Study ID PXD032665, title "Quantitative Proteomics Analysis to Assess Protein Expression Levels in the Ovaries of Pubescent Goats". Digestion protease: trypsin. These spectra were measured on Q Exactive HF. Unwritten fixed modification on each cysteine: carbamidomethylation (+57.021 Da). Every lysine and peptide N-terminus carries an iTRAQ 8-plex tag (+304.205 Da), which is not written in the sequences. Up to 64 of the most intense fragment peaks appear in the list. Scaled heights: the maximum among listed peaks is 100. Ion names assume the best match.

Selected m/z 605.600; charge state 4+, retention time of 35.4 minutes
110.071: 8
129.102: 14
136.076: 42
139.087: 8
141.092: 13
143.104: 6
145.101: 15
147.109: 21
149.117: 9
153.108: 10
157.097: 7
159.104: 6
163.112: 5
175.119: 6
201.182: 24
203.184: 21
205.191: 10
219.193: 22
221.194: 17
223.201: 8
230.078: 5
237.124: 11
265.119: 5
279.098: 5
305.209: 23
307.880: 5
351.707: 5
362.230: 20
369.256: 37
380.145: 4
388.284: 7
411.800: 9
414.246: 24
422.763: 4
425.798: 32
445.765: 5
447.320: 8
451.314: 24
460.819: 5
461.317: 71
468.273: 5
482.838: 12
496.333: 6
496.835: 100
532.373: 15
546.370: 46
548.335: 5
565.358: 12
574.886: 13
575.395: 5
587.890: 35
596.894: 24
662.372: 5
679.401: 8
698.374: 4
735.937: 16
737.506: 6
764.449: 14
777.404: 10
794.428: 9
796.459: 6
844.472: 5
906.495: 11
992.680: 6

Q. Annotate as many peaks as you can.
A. 129.102 int. GV-CO, 136.076 Imm-Y, 157.097 int. GV, 230.078 int. DN, 237.124 int. TY-CO, 265.119 int. TY, 305.209 whole tag, 369.256 b_1++, 425.798 b_2++, 451.314 y_1, 461.317 b_3++, 496.835 b_4++, 546.370 b_5++, 548.335 y_2-NH3, 565.358 y_2, 587.890 b_6-H2O++, 596.894 b_6++, 662.372 y_3-NH3, 679.401 y_3, 737.506 b_1, 777.404 y_4-NH3, 794.428 y_4

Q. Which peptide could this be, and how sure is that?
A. KLAAVTYNGVDNNK - fairly high